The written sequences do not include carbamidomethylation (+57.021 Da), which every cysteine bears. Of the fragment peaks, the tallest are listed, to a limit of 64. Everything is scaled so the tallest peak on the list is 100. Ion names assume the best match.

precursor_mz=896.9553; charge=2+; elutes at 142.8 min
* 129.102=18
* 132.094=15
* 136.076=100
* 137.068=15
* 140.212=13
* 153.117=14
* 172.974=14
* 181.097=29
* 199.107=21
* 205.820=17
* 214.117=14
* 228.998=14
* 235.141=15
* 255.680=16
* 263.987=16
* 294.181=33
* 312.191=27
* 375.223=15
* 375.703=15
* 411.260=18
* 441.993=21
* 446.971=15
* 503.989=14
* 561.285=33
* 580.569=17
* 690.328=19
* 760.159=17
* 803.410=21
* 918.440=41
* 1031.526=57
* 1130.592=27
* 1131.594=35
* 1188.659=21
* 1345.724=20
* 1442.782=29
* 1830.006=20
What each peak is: {"375.223": "y3", "561.285": "y5", "690.328": "y6", "803.410": "y7", "918.440": "y8", "1031.526": "y9", "1130.592": "y10", "129.102": "y1-H2O", "294.181": "int(PTL-H2O)", "312.191": "int(PTL)", "411.260": "int(PTLV)", "136.076": "immonium Y", "1131.594": "y10 isotope"}
Top candidate: GMYPTLVIDIEGELDK
Assignment confidence: good
Modified residues: none; Chemical formula: C80H129N17O27S; Calculated mass: 1791.8965 Da; Explained intensity: 52%; Backbone bonds with an ion: 7 of 15; Protein match: Adenylosuccinate synthetase isozyme 2 (ADSS2, A0A671YIF1); Protein's organism: Sparus aurata; Neutral mass: 1791.896 Da; Order taken from the database: G1-L6, G12-E13, L14-K16

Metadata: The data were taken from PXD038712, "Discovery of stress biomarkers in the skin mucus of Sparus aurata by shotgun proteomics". The sample comes from Sparus aurata. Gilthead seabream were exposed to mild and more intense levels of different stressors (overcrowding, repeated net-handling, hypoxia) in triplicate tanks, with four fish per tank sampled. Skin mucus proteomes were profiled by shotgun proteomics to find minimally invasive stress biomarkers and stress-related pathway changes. The sample: material: skin mucus; treatment: hypoxia. The digestion used trypsin. The spectra were recorded on Q Exactive.